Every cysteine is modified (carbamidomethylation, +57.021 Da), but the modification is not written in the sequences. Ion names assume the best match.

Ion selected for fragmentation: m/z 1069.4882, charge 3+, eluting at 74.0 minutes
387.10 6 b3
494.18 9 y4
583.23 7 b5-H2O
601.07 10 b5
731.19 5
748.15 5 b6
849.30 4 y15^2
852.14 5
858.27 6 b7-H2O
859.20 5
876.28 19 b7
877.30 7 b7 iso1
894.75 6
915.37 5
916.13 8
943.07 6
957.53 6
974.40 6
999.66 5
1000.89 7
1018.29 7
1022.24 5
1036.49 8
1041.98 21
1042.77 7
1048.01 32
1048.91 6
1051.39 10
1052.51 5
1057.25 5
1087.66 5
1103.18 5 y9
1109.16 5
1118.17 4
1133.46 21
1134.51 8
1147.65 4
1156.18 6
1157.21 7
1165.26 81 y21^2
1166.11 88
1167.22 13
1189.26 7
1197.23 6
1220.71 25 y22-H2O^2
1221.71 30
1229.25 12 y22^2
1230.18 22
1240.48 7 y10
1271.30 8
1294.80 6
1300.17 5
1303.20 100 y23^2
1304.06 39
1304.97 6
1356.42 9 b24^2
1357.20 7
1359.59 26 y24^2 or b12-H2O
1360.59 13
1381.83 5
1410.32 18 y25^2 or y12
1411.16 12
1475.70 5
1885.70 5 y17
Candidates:
1. CPETLFQPSFIGMESAGIHETTYN[+0.9840]SIM[+15.9949]K isolated at M+1, probability 0.90
Calculated monoisotopic mass: 3204.4454 Da
Explained intensity: 42%
Bond coverage: 9 of 27
Observed mass: 3205.443 Da (M+1 peak)

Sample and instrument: enzyme=trypsin. The experiment used CID for fragmentation. Fragment masses are of low resolution, good to about 0.5 m/z.